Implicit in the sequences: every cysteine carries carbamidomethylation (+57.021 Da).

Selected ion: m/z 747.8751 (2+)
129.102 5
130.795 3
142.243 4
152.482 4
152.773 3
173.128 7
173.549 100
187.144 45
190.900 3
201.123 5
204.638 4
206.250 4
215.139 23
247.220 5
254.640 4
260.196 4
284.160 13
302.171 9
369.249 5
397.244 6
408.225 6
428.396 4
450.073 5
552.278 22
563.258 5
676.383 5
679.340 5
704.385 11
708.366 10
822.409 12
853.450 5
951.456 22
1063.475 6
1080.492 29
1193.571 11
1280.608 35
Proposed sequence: TLSLEENGVGSNFK (99%)
Monoisotopic mass: 1493.7362 Da
Error: -0.4 ppm
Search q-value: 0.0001
Matched peaks:
m/z 129.102: y1-H2O
m/z 173.128: internal-LS-CO
m/z 187.144: a2
m/z 201.123: internal-LS
m/z 215.139: b2
m/z 284.160: b3-H2O
m/z 302.171: b3
m/z 397.244: b4-H2O
m/z 408.225: y3
m/z 552.278: y5
m/z 708.366: y7
m/z 822.409: y8
m/z 951.456: y9
m/z 1063.475: y10-NH3
m/z 1080.492: y10
m/z 1193.571: y11
m/z 1280.608: y12

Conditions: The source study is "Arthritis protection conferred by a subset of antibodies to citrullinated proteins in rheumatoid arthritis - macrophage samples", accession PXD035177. The origin of the sample is Mus musculus. Recorded for this sample: material: macrophage protein extract; treatment: LPS stimulation overnight; dose: 500 ng/ml LPS; extract: immunoprecipitation with biotinylated monoclonal antibody. The protease here was trypsin. Spectra from Orbitrap Fusion Lumos, fragmentation method HCD.